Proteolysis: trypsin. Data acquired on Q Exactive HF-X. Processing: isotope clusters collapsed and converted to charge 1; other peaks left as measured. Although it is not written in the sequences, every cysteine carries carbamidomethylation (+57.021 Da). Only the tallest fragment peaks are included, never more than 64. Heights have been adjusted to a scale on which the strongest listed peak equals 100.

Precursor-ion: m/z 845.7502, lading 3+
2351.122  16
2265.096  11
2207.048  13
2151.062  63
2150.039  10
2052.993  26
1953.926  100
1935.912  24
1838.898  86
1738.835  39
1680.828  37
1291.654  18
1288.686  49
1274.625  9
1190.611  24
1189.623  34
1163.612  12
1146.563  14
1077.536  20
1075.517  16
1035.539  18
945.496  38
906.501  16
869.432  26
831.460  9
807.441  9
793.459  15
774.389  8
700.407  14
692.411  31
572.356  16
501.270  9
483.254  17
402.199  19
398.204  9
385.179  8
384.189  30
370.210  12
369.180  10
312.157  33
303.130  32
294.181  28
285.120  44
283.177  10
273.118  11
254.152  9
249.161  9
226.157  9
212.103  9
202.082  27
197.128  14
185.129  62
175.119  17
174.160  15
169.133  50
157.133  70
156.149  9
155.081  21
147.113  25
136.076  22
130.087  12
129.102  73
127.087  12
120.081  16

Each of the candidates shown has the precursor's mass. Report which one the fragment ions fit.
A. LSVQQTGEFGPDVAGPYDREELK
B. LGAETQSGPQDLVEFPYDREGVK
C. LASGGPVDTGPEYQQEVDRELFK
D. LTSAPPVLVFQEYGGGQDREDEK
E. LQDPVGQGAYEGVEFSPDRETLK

LASGGPVDTGPEYQQEVDRELFK (C). Matching the b and y ions to the spectrum gives 1 for A, 2 for B, 19 for C, 1 for D and 2 for E.

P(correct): 99%
Fragment assignments: immonium F at 120.081, int. GP-CO at 127.087, y1-H2O at 129.102, y1-NH3 at 130.087, immonium Y at 136.076, y1 at 147.113, int. GP at 155.081, a2 at 157.133, int. PV-CO at 169.133, b2 at 185.129, int. PV at 197.128, int. SGG at 202.082, int. GGP at 212.103, b3-H2O at 254.152, int. ASGG at 273.118, y2 at 294.181, int. PVD at 312.157, int. GPVD at 369.180, b6 at 483.254, y5 at 692.411, y6 at 807.441, y14++ at 869.432, y7 at 906.501, y8 at 1035.539, y18++ at 1075.517, y9-NH3 at 1146.563, y9 at 1163.612, y10-NH3 at 1274.625, y10 at 1291.654, y13 at 1680.828, y15 at 1838.898, y16-H2O at 1935.912, y16 at 1953.926, y17 at 2052.993, y18 at 2150.039, y19 at 2207.048, y21 at 2351.122